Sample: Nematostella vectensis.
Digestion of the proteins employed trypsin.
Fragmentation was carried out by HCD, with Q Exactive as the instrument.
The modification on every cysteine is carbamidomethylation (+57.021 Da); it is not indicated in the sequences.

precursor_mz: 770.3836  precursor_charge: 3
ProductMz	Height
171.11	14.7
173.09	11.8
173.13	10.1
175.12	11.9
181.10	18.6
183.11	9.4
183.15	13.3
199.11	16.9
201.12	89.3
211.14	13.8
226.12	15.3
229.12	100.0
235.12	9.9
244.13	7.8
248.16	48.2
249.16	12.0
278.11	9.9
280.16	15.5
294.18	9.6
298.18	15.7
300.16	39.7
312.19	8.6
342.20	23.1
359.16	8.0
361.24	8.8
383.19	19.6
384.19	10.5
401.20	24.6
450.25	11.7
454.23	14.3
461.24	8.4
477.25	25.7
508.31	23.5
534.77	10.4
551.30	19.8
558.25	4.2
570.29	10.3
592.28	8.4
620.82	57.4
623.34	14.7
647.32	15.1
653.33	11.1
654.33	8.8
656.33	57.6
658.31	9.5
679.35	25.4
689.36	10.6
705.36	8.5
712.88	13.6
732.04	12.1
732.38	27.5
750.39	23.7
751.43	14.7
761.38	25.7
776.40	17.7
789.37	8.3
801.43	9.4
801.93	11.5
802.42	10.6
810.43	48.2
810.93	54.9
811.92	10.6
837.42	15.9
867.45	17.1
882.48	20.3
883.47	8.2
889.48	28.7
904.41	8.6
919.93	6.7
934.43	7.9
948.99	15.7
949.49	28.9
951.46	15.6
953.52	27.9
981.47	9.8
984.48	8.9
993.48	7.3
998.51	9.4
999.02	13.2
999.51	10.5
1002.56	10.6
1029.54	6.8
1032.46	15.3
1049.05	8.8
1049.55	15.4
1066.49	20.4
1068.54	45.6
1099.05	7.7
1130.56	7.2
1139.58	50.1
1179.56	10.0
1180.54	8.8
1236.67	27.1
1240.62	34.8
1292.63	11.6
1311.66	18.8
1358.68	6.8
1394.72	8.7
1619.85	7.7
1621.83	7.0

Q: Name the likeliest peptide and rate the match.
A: IDILMDKAETLDNSAQTFQR
Chance of being right: 0.99

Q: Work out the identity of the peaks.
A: 175.12 y1 | 450.25 y3 | 551.30 y4 | 679.35 y5 | 750.39 y6 | 837.42 y7 | 951.46 y8 | 1066.49 y9 | 1179.56 y10 | 984.48 y17^2+ | 229.12 b2 | 342.20 b3 | 1029.54 b9 | 1130.56 b10 | 1358.68 b12 | 732.38 y6-18 | 934.43 y8-17 | 882.48 b8-18 | 883.47 b8-17 | 201.12 a2